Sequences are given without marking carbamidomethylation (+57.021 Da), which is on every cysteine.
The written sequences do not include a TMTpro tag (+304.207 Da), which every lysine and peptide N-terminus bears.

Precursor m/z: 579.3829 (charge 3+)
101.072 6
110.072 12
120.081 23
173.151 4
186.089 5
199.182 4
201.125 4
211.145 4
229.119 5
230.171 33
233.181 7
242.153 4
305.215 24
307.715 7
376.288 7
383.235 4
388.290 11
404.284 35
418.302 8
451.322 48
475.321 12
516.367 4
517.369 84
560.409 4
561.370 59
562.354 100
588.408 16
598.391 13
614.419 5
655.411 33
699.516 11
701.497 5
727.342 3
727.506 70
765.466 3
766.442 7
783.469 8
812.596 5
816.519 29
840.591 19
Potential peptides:
* VIPLIIQGFK	secure
Theoretical neutral mass: 1735.1257 Da
Mass error: +0.7 ppm
Share of listed intensity explained: 56%
Cleavages seen: 9 of 9
Source protein: Selenide, water dikinase 1 (Sephs1, Q8BH69)
Position in protein: 140-149
Protein's organism: Mus musculus
Observed mass: 1735.127 Da
Marked peaks: b(2)+ at 517.37; b(4)+ at 727.51; y(1)+ at 451.32; b(1)+ at 404.28; y(3)+ at 655.41; intact tag at 305.22; immonium F at 120.08; b(5)+ at 840.59; y(2)+ at 598.39; a(4)+ at 699.52; y(4)+ at 783.47; y(4)-NH3+ at 766.44; a(1)+ at 376.29; immonium Q at 101.07; b(3)+ at 614.42; internal-QG at 186.09; a(5)+ at 812.60; internal-IQ at 242.15; internal-IP at 211.15; y(4)-H2O+ at 765.47

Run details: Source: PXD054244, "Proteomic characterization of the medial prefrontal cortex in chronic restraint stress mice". This one is from Mus musculus. Sample conditions: material: medial prefrontal cortex. For digestion, trypsin was used. The mass spectrometer used for acquisition was Orbitrap Fusion Lumos.